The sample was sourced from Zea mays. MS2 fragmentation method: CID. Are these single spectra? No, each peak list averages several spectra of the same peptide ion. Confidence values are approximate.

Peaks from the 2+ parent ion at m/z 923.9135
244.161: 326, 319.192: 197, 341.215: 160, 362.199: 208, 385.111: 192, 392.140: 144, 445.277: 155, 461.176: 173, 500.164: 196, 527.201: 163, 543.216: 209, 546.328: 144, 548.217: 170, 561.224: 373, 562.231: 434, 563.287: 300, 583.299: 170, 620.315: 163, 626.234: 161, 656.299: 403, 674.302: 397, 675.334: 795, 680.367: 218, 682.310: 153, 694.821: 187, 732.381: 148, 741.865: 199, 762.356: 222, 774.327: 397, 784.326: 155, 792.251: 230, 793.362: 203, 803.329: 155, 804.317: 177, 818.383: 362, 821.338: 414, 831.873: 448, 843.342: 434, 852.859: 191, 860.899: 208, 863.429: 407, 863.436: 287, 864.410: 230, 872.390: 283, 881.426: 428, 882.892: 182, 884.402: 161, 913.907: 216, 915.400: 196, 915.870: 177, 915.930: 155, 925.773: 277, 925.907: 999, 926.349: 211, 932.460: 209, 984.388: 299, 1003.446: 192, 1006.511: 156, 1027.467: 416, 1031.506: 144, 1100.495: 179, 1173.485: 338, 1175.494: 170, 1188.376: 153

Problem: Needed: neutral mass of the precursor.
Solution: 1845.812 Da, from (m/z − 1.00728) × 2.

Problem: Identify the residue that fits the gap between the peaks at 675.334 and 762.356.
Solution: The match is serine (S): gap 87.022, residue mass 87.032.

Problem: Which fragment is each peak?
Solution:
ion	m/z
y2	244.161
y7	675.334
y8	762.356
y11	1173.485
y14^2+	774.327
b5	561.224
b6	674.302
b7	821.338
b8	984.388
b5-18	543.216
b6-18	656.299
b7-18	803.329
prec-17^2+	915.400

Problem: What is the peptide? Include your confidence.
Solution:
1. ADIC[Carbamidomethyl]TIM[Oxidation]YTSGTTGDPK [almost certain]

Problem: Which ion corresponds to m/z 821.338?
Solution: That's b7 at m/z 821.338, in other words the first 7 residues (ADICTIM), charge 1+.